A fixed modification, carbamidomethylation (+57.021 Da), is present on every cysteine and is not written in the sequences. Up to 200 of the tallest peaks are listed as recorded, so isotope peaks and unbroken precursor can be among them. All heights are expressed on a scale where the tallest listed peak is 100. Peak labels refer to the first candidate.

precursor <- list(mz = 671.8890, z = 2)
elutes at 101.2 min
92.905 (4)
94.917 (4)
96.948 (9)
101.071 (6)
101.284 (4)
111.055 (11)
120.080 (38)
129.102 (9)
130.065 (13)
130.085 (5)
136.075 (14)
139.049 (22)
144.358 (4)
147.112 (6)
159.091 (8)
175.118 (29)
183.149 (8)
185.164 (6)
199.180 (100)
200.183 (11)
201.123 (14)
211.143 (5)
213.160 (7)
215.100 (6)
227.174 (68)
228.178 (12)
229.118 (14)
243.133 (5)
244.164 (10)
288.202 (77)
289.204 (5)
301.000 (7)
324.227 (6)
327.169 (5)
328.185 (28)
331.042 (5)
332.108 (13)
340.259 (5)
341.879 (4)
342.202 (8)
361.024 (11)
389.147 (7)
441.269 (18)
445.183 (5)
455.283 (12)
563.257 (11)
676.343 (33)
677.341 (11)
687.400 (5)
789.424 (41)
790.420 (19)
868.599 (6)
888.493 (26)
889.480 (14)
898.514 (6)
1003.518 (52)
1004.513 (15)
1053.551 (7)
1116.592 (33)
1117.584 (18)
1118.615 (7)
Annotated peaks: [(175.12, "y1 +R"), (288.20, "y2 +I"), (563.26, "y4 +CD"), (676.34, "y5 +I"), (789.42, "y6 +I"), (888.49, "y7 +V"), (1003.52, "y8 +D"), (1116.59, "y9 +L"), (227.17, "b2 +LL"), (340.26, "b3 +L"), (455.28, "b4 +D"), (199.18, "a2"), (185.16, "internal VI-CO"), (201.12, "internal LD-CO"), (213.16, "internal VI"), (215.10, "internal DV"), (229.12, "internal LD"), (328.19, "internal LDV"), (342.20, "internal LLD"), (389.15, "internal ICD"), (441.27, "internal LLDV"), (200.18, "a2 13C"), (228.18, "b2 13C"), (289.20, "y2 13C"), (677.34, "y5 13C"), (790.42, "y6 13C"), (1004.51, "y8 13C")]
Match: LLLDVIICDIR
Reliability: 0.99
Modifications: only the fixed ones | Chemical formula: C60H107N15O17S | Monoisotopic mass: 1341.7690 Da | Precursor neutral mass: 1341.763 Da | Order not fixed by the main ion series: C8-D9

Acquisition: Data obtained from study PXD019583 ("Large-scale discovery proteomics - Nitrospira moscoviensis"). The sample was obtained from Nitrospira moscoviensis. The sample: run type: fraction series; strain: M-1; genome: NZ_CP011801.1; material: cells; medium: NOB mineral salts medium with nitrite; setting: membrane bioreactor, steady state; extract: soluble protein fraction, high pH reversed-phase fractionated; fraction: high pH fraction 7. Protease: trypsin. MS used: Q Exactive.